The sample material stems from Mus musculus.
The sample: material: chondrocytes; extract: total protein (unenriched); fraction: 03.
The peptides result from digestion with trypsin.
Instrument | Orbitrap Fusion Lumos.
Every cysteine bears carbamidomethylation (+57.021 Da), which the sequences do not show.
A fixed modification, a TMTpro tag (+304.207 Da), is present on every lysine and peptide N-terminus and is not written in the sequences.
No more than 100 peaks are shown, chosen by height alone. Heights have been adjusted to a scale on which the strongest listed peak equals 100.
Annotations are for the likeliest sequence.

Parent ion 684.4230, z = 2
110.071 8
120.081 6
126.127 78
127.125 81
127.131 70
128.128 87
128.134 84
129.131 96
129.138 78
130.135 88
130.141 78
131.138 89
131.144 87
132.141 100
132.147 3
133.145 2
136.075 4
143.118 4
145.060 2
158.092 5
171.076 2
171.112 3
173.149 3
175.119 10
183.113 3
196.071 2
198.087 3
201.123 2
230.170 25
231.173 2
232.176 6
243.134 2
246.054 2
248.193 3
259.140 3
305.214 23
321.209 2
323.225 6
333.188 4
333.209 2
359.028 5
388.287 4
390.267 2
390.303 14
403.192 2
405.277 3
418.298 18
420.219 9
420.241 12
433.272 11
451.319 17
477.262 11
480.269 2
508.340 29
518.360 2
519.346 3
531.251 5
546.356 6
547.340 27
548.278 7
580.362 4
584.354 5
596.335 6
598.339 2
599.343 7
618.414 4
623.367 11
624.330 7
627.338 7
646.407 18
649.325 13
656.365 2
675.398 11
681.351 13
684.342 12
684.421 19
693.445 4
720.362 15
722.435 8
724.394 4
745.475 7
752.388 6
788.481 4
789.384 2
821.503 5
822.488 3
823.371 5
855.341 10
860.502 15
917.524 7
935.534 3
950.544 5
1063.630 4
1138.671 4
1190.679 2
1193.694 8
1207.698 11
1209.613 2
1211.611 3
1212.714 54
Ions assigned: y_1+ (451.32) | y_2+ (508.34) | y_3+ (623.37) | y_4+ (722.44) | y_5+ (821.50) | y_6+ (950.54) | b_1+ (418.30) | b_2+ (547.34) | b_3+ (646.41) | b_4+ (745.48) | b_5+ (860.50) | b_6+ (917.52) | a_1+ (390.30) | a_2+ (519.35) | a_3+ (618.41) | parent++ (684.42) | intact tag (305.21) | tag reporter (126.13) | tag reporter (127.13) | tag reporter (127.13) | tag reporter (128.13) | tag reporter (128.13) | tag reporter (129.13) | tag reporter (129.14) | tag reporter (130.14) | tag reporter (130.14) | tag reporter (131.14) | tag reporter (131.14) | tag reporter (132.14) | tag reporter (132.15) | tag reporter (133.15)
Top candidate: IEVVDGK
Posterior probability: 99%
Modifications: only the fixed ones
Error: -0.2 ppm
Protein match: General transcription factor IIE subunit 2 (Gtf2e2, Q9D902)
Taxon: Mus musculus
Order not shown by the fragments: none